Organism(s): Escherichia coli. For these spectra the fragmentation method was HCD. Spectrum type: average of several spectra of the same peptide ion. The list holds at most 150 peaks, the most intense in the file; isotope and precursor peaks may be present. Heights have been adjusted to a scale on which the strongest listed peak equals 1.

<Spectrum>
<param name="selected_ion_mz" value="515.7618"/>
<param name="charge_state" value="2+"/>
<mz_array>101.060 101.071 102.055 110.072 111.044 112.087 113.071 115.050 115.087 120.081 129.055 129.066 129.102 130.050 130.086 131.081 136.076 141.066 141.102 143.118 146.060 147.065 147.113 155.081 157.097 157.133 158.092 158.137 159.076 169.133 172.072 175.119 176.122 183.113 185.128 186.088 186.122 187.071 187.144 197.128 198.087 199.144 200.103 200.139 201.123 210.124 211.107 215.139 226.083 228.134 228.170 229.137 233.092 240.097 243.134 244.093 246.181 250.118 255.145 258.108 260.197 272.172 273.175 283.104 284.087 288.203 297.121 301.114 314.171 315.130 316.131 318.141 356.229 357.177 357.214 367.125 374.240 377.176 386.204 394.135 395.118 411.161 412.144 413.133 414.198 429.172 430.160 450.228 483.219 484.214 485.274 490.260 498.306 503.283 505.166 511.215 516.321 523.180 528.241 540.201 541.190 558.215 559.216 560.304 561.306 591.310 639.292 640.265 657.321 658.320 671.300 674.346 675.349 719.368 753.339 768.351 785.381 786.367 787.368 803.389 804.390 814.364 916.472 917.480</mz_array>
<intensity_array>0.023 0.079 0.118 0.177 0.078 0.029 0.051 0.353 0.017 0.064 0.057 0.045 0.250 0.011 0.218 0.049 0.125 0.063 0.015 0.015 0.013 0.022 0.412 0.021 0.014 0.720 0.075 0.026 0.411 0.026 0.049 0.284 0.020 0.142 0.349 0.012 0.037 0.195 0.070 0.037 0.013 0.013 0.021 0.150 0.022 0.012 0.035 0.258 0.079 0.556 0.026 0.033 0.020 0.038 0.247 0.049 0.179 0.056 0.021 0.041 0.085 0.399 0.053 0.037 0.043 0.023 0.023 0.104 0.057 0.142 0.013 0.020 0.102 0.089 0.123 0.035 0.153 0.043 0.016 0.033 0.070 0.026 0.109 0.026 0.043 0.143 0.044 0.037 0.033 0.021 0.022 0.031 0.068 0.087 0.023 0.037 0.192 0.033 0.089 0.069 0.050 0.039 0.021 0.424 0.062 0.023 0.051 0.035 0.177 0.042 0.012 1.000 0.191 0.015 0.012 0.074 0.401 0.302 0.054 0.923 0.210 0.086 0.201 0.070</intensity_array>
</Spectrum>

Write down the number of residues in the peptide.
Length: 9 residues.

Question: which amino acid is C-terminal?
Lysine (K).

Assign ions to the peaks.
101.071 immonium Q
102.055 immonium E
115.050 b1
129.102 y1-H2O
130.086 y1-NH3
147.113 y1
159.076 internal-GE-CO
172.072 internal-NG
187.071 internal-GE
200.139 a2
210.124 b2-H2O
215.139 internal-LE-CO
226.083 internal-EN-H2O
228.134 b2
228.170 y2-H2O
229.137 b2 isotope
240.097 internal-EQ-H2O
243.134 internal-LE
244.093 internal-EN
246.181 y2
258.108 internal-EQ
283.104 internal-ENG-H2O
297.121 internal-GEQ-H2O
301.114 internal-ENG
315.130 internal-GEQ
316.131 internal-GEQ isotope
356.229 y3-H2O
357.177 b3
357.214 y3-NH3
374.240 y3
414.198 internal-LENG
429.172 internal-NGEQ
430.160 internal-ENGE
450.228 y8-NH3^2
485.274 y4-H2O
503.283 y4
511.215 b5-NH3
528.241 b5
560.304 y5
561.306 y5 isotope
657.321 y6-NH3
658.320 y6-NH3 isotope
674.346 y6
675.349 y6 isotope
785.381 y7-H2O
786.367 y7-NH3
787.368 y7-NH3 isotope
803.389 y7
804.390 y7 isotope
916.472 y8
917.480 y8 isotope

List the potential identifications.
[Carbamyl]-ALENGEQVK (prob. 99%)